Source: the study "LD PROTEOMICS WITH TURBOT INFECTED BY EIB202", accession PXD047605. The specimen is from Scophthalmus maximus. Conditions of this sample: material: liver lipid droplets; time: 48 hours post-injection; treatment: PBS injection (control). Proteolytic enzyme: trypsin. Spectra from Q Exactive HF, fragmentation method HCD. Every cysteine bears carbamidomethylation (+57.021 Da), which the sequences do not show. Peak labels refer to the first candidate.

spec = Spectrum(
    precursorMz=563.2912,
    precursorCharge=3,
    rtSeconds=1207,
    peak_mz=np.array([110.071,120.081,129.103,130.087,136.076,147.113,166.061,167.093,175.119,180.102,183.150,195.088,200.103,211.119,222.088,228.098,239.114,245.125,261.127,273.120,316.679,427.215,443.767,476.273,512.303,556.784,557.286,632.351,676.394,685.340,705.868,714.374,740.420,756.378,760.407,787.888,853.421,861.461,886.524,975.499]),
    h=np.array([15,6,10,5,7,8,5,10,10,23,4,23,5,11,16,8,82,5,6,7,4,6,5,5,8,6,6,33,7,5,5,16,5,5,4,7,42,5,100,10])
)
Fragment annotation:
  175.119 y1
  632.351 y5
  316.679 y5^2+
  760.407 y6
  861.461 y7
  975.499 y8
  556.784 y9^2+
  714.374 y12^2+
  787.888 y13^2+
  261.127 b2
  557.286 p-18^3+
  110.071 immonium H
  120.081 immonium F
Hits:
1. LM[+15.9949]TTLHNTQPNFVR	secure, 99%
Formula: C73H118N22O22S; Precursor error: +0.4 ppm; Intensity explained: 23%; Bond coverage: 8 of 13; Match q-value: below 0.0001; Order taken from the database: T3-L5, P10-V13